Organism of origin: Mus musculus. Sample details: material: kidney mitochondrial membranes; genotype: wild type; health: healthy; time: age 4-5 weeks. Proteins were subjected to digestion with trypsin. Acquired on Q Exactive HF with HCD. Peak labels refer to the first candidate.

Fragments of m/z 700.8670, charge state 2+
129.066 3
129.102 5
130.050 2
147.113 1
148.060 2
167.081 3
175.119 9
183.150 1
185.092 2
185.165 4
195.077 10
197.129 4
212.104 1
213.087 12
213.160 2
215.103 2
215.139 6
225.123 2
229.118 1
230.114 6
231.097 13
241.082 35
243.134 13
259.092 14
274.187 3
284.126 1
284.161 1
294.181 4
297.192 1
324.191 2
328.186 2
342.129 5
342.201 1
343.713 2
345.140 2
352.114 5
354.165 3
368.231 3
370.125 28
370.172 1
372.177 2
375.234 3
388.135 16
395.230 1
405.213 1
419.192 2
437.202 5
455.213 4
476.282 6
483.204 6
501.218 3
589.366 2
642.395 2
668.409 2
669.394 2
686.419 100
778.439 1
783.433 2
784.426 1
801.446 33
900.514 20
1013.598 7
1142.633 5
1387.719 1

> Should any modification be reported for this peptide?
Negative.

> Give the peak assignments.
686.419 -> y6+; 241.082 -> b2-H2O+; 801.446 -> y7+; 370.125 -> b3-H2O+; 900.514 -> y8+; 388.135 -> b3+; 259.092 -> b2+; 243.134 -> internal EL; 231.097 -> a2+; 213.087 -> internal DP; 175.119 -> y1+; 1013.598 -> y9+; 483.204 -> b4-H2O+; 215.139 -> internal LT; 476.282 -> y4+; 1142.633 -> y10+; 197.129 -> internal LT-H2O; 185.165 -> internal LV-CO; 375.234 -> y3+; 501.218 -> b4+; 354.165 -> internal EEL-H2O; 274.187 -> y2+; 225.123 -> internal EL-H2O; 343.713 -> y6++; 328.186 -> internal LVD; 372.177 -> internal EEL; 213.160 -> internal LV; 669.394 -> y6-NH3+; 668.409 -> y6-H2O+; 783.433 -> y7-H2O+; 589.366 -> y5+; 324.191 -> internal ELV-H2O; 185.092 -> internal DP-CO; 215.103 -> internal VD; 342.201 -> internal ELV; 784.426 -> y7-NH3+

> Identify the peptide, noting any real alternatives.
EEELVDPLTTVR
Confidence: 99%

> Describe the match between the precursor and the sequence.
The calculated m/z equals 700.8670; accordingly, the error equals 0.0 ppm.

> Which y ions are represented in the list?
y1, y2, y3, y4, y5, y6, y7, y8, y9 and y10.